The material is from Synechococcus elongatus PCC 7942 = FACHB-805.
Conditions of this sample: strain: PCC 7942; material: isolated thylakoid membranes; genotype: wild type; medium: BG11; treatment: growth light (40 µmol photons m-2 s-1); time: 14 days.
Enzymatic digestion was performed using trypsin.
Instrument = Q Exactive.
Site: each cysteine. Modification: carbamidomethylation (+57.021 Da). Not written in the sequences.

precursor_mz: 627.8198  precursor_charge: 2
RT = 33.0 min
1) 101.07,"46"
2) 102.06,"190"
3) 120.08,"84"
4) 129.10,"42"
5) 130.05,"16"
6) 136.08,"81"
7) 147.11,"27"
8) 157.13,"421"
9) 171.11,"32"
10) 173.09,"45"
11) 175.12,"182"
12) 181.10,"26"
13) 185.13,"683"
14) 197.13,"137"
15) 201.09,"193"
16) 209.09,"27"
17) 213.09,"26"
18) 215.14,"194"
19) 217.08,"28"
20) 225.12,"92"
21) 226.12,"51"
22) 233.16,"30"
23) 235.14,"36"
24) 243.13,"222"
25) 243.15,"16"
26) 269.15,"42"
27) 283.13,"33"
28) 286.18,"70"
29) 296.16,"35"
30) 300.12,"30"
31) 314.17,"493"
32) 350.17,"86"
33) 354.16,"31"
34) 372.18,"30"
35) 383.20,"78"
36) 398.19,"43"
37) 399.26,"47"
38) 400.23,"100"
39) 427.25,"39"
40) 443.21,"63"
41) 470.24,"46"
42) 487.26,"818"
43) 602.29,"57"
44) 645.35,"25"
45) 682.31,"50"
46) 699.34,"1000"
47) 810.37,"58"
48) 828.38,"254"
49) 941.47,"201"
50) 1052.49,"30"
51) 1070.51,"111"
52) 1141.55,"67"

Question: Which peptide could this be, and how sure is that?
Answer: LAELEPDSPQR
Confidence in the match: 0.99
Runners-up: none found

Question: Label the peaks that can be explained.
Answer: 101.07 -> imm. Q | 102.06 -> imm. E | 157.13 -> a2 | 173.09 -> AE-28 internal | 175.12 -> y1 | 185.13 -> b2 | 201.09 -> AE internal | 213.09 -> PD internal | 215.14 -> EL-28 internal | 225.12 -> EL-18 internal | 226.12 -> PQ internal | 243.13 -> EL internal | 286.18 -> a3 | 296.16 -> b3-18 | 300.12 -> PDS internal | 314.17 -> b3 | 350.17 -> y6^2+ | 354.16 -> ELE-18 internal | 372.18 -> ELE internal | 383.20 -> y3-17 | 399.26 -> a4 | 400.23 -> y3 | 427.25 -> b4 | 443.21 -> AELE internal | 470.24 -> y4-17 | 487.26 -> y4 | 602.29 -> y5 | 682.31 -> y6-17 | 699.34 -> y6 | 810.37 -> y7-18 | 828.38 -> y7 | 941.47 -> y8 | 1052.49 -> y9-18 | 1070.51 -> y9 | 1141.55 -> y10